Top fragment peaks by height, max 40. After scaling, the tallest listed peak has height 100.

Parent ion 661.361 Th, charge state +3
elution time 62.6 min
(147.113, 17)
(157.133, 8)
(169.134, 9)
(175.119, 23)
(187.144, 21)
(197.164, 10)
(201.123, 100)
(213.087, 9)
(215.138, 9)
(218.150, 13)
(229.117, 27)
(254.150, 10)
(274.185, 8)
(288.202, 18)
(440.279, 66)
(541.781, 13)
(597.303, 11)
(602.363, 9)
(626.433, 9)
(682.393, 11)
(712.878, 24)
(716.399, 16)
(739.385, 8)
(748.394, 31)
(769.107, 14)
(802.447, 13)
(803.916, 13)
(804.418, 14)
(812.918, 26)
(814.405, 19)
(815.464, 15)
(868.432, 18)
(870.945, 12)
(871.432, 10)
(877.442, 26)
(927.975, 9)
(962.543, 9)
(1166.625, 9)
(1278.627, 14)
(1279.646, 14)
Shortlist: {"KLLSYVDDEAFIRDVAK": "90%"}
Chemical formula: C90H144N22O28
Explained intensity: 26%
Bonds covered: 5 of 16
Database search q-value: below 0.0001
Observed mass: 1981.061 Da
Annotation:
201.123,y2-NH3
814.405,y14++
147.113,y1
1278.627,y11
218.150,y2
870.945,y15++
169.134,b3-H2O++

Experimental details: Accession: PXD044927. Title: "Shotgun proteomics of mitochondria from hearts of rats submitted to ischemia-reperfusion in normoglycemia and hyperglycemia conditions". The sample analysed here came from Rattus norvegicus. Conditions of this sample: material: cardiac mitochondria; treatment: ex vivo ischemia-reperfusion; medium: hyperglycemic Krebs-Henseleit buffer. Enzyme: trypsin. Tandem mass spectra were obtained on Q Exactive HF.